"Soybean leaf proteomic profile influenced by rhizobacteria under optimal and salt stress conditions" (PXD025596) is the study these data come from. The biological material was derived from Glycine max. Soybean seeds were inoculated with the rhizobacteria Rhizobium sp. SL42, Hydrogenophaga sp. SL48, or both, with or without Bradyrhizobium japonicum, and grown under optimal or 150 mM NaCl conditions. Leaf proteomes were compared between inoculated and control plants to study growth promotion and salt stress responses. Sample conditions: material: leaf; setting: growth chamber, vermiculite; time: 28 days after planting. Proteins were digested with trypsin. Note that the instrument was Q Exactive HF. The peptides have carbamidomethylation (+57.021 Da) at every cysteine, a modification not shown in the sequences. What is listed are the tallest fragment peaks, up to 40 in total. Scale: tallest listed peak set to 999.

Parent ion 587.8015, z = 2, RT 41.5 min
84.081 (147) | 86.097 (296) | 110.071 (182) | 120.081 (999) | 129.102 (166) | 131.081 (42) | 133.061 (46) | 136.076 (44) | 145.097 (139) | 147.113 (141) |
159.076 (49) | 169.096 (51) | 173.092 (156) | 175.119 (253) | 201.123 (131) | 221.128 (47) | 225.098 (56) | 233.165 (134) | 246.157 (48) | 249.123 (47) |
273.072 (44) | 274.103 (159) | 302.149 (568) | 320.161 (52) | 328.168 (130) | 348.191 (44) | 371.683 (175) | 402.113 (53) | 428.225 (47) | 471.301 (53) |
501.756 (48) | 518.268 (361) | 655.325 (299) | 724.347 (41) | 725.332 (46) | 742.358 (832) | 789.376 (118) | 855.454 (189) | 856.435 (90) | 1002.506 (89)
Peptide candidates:
1. ATFISHGNTAR | confident
Precursor mass error: -0.5 ppm | Bonds covered: 7 of 10 | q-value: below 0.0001 | Precursor neutral mass: 1173.588 Da | Stretches of unproven order: A1-T2, G7-T9
Fragment assignments: 175.119: y1, 246.157: y2, 518.268: y5, 655.325: y6, 328.168: y6^2, 742.358: y7, 371.683: y7^2, 428.225: y8^2, 1002.506: y9, 501.756: y9^2, 173.092: b2, 320.161: b3, 724.347: y7-H2O, 725.332: y7-NH3, 302.149: b3-H2O, 145.097: a2, 201.123: internal IS, 221.128: internal TF-CO, 225.098: internal SH, 249.123: internal TF, 348.191: internal FIS, 86.097: imm. L/I, 110.071: imm. H, 120.081: imm. F